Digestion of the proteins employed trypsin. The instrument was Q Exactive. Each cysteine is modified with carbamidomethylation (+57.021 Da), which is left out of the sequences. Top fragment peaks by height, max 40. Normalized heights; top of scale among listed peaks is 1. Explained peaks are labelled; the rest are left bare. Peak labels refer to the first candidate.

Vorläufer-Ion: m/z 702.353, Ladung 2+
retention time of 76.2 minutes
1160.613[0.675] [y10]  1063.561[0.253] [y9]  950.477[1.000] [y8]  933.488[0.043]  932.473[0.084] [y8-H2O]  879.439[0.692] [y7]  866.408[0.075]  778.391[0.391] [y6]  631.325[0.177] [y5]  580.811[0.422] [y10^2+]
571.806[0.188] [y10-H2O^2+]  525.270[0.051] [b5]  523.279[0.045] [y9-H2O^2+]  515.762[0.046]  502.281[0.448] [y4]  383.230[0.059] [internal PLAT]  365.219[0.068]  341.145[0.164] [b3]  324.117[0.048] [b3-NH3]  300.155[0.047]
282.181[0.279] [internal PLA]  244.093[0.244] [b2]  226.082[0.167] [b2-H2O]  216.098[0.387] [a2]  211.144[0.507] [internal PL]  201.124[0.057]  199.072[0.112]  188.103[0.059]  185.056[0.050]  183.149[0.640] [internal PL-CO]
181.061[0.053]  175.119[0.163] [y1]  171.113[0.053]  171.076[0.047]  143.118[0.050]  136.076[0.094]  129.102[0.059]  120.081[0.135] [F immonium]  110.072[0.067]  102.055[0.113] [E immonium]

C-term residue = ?
The residue is arginine (R).

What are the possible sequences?
- NEPLATFEPMVR (99%)

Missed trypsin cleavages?
No, none.

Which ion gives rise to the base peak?
m/z 950.477 represents y8, namely the last 8 residues (ATFEPMVR), charge 1+.